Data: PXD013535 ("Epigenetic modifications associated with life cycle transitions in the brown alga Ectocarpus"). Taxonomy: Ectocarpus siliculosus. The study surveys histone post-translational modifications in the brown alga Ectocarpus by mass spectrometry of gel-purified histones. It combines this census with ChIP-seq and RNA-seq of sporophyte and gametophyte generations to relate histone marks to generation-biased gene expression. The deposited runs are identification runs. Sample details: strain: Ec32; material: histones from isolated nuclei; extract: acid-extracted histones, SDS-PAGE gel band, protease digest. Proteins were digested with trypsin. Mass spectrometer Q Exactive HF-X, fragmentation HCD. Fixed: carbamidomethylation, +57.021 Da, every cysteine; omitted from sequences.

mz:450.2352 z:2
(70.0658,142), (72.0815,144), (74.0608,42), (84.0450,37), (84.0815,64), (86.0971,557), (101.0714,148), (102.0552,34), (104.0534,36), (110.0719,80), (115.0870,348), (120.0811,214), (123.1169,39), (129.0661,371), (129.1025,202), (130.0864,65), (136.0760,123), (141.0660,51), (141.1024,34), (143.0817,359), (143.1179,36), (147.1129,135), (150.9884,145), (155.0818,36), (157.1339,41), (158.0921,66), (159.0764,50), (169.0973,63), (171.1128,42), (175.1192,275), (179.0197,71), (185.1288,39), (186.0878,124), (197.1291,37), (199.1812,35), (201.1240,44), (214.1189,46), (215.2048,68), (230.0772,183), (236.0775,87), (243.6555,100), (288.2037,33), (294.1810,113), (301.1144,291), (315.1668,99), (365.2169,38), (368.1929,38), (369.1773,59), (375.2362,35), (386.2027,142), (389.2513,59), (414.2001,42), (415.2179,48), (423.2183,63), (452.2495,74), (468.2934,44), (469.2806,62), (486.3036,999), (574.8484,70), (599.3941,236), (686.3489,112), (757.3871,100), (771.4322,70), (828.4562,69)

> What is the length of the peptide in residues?
It has 9 residues.

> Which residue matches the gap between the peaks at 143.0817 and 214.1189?
The gap amounts to 71.0372; the matching residue is alanine (A) at residue mass 71.0371.

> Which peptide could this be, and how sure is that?
AAASFSAFK, probability 99%

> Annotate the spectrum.
84.0815  Imm-K-17
115.0870  a2
120.0811  Imm-F
129.1025  y1-18
130.0864  y1-17
143.0817  b2
147.1129  y1
214.1189  b3
294.1810  y2
365.2169  y3
452.2495  y4
686.3489  y6
757.3871  y7

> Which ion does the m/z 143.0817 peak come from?
The peak at m/z 143.0817 comes from b2, that is, the first 2 residues (AA), charge 1+.